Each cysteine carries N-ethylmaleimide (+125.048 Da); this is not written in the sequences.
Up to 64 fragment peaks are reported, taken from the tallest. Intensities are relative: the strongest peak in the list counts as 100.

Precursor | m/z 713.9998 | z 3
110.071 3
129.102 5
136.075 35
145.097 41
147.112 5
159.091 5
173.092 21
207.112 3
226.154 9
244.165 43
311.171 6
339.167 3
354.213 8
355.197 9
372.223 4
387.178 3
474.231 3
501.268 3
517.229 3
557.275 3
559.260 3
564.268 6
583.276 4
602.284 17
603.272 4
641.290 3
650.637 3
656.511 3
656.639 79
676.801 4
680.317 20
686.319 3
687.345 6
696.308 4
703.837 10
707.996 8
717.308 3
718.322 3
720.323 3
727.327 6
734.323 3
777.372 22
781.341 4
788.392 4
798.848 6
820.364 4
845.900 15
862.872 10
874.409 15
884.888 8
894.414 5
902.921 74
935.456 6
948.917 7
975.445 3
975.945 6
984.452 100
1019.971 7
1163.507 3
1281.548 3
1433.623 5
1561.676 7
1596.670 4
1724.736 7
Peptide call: TAYGGHFGREEFTWEQPK (confident)
Modifications: none
Elemental formula: C98H134N26O29
Calculated mass: 2138.9810 Da
Mass error: -1.6 ppm
Explained intensity: 86%
Bonds covered: 15 of 17
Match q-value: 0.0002
Neutral mass: 2138.978 Da
Order not fixed by the main ion series: G8-R9
Peak identities:
110.071 3 H immonium
129.102 5 y1-H2O+
136.075 35 Y immonium
145.097 41 a2+
147.112 5 y1+
159.091 5 W immonium
173.092 21 b2+
207.112 3 unknown
226.154 9 y2-H2O+
244.165 43 y2+
311.171 6 unknown
339.167 3 unknown
354.213 8 y3-H2O+
355.197 9 y3-NH3+
372.223 4 y3+
387.178 3 unknown
474.231 3 b9++
501.268 3 y4+
517.229 3 unknown
557.275 3 unknown
559.260 3 unknown
564.268 6 unknown
583.276 4 unknown
602.284 17 y15+++
603.272 4 b11++
641.290 3 unknown
650.637 3 unknown
656.511 3 unknown
656.639 79 y16+++
676.801 4 b12++
680.317 20 y17+++
686.319 3 unknown
687.345 6 y5+
696.308 4 unknown
703.837 10 y11++
707.996 8 prec-H2O+++
717.308 3 unknown
718.322 3 b13-H2O++
720.323 3 unknown
727.327 6 b13++
734.323 3 b7+
777.372 22 y12++
781.341 4 unknown
788.392 4 y6+
798.848 6 unknown
820.364 4 b14++
845.900 15 y13++
862.872 10 unknown
874.409 15 y14++
884.888 8 b15++
894.414 5 y15-NH3++
902.921 74 y15++
935.456 6 y7+
948.917 7 b16++
975.445 3 y16-H2O++
975.945 6 y16-NH3++
984.452 100 y16++
1019.971 7 y17++
1163.507 3 unknown
1281.548 3 unknown
1433.623 5 unknown
1561.676 7 unknown
1596.670 4 unknown
1724.736 7 unknown

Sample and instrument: Species in the dataset: Yarrowia lipolytica and Rhodotorula toruloides. Protein cleavage by trypsin. The fragmentation method was HCD.